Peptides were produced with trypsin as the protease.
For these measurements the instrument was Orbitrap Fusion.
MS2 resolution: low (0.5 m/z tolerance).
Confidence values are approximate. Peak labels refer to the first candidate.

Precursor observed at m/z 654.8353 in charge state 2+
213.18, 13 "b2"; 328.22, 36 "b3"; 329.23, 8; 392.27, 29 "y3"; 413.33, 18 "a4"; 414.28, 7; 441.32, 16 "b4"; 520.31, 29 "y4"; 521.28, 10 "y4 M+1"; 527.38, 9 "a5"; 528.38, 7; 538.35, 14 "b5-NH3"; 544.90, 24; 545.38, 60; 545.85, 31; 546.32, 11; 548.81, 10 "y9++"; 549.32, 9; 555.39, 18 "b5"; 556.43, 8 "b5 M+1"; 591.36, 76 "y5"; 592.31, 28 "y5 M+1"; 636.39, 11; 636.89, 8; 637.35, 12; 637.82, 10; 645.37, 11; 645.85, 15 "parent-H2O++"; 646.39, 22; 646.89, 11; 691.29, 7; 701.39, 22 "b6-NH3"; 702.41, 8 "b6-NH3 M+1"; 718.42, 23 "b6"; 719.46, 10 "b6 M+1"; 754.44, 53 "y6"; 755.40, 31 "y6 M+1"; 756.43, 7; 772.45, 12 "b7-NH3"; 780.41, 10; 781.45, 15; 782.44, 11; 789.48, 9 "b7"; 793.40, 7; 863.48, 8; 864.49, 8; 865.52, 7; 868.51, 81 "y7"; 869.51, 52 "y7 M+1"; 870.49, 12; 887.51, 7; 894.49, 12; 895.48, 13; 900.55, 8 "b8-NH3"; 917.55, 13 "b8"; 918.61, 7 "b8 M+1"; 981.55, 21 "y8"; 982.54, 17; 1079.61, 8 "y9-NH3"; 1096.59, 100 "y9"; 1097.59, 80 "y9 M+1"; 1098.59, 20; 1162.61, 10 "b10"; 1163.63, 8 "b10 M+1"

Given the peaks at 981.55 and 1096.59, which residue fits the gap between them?
The peaks are 115.04 apart, matching aspartate (D) with residue mass 115.03.

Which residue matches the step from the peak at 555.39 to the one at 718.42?
The match is tyrosine (Y): gap 163.03, residue mass 163.06.

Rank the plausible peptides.
LVDLNYAQNMK
Probability correct: 0.99

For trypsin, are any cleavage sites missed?
It has none.

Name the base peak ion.
The ion y9 accounts for m/z 1096.59: the last 9 residues (DLNYAQNMK), charge 1+.

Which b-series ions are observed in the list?
b2, b3, b4, b5, b6, b7, b8 and b10.

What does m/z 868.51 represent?
The peak at m/z 868.51 is assigned to y7, which represents the last 7 residues (NYAQNMK), charge 1+.